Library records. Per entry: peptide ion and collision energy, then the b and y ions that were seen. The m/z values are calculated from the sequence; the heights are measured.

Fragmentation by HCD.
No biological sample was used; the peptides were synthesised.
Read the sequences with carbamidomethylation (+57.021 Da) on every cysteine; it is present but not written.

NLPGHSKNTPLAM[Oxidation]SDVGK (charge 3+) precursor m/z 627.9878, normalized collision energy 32
147.113 50 y1
204.134 100 y2
228.134 220 b2
303.203 190 y3
325.187 30 b3
418.230 10 y4
467.239 240 y9^2
475.246 10 b9^2
505.262 70 y5
517.763 10 y10^2
519.267 10 b5
652.297 80 y6
682.348 40 y13^2
723.334 220 y7
734.394 10 b7
750.877 70 y14^2
779.388 80 y15^2
790.380 40 b15^2
827.914 999 y16^2
836.418 70 y8
933.471 250 y9
949.485 30 b9
1034.519 40 y10
1148.562 30 y11
1363.689 10 y13

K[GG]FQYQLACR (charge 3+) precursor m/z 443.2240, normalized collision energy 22
175.119 30 y1
203.597 40 y3^2
259.640 30 b3^2
260.139 70 y4^2
324.168 20 y5^2
335.150 150 y2
341.171 70 b4^2
390.214 130 b2
405.201 160 b5^2
405.700 90 y6^2
406.187 789 y3
461.743 30 b6^2
518.272 390 b3
519.271 999 y4
647.329 140 y5
681.336 240 b4
809.394 210 b5
810.393 130 y6
922.478 20 b6

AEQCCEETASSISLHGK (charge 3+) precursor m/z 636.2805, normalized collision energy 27
147.113 80 y1
201.087 619 b2
204.134 210 y2
329.146 180 b3
341.193 220 y3
371.216 130 y7^2
414.732 220 y8^2
450.251 110 y9^2
454.277 110 y4
489.176 80 b4
500.775 120 y10^2
541.309 539 y5
565.296 70 y11^2
629.817 230 y12^2
649.207 50 b5
654.393 270 y6
709.833 599 y13^2
741.425 410 y7
778.249 100 b6
789.848 999 y14^2
828.457 709 y8
853.877 679 y15^2
899.495 220 y9
907.292 130 b7
918.399 50 y16^2
1000.542 240 y10
1008.340 100 b8
1079.377 40 b9
1129.585 150 y11
1258.627 80 y12
1418.658 40 y13

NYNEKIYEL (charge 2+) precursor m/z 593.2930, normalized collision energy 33
132.102 999 y1
261.145 141 y2
278.114 774 b2
392.156 211 b3
424.208 127 y3
521.199 352 b4
649.294 169 b5
665.387 281 y5
762.378 619 b6
794.429 155 y6
908.472 408 y7
925.441 239 b7
1054.484 98 b8

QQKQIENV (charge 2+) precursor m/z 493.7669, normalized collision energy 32
118.086 539 y1
232.129 999 y2
257.124 159 b2
361.172 143 y3
378.206 95 b6^2
385.219 238 b3
435.227 491 b7^2
513.278 301 b4
626.362 143 b5
730.409 285 y6
755.405 206 b6

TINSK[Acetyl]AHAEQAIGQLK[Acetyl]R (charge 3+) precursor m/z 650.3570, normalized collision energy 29
175.119 70 y1
215.139 220 b2
329.182 50 b3
345.224 10 y2
458.309 80 y3
561.781 20 b10^2
586.367 60 y4
597.299 40 b11^2
643.389 549 y5
646.857 80 y11^2
682.376 50 y12^2
756.473 160 y6
767.428 100 y13^2
810.944 200 y14^2
827.510 100 y7
867.966 999 y15^2
924.508 20 y16^2
955.568 40 y8
1084.611 60 y9
1155.648 100 y10
1193.591 60 b11
1292.707 60 y11
1363.744 20 y12

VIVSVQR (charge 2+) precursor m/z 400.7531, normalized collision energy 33
175.119 130 y1
213.160 230 b2
303.178 30 y2
402.246 50 y3
489.278 370 y4
588.346 999 y5
701.430 90 y6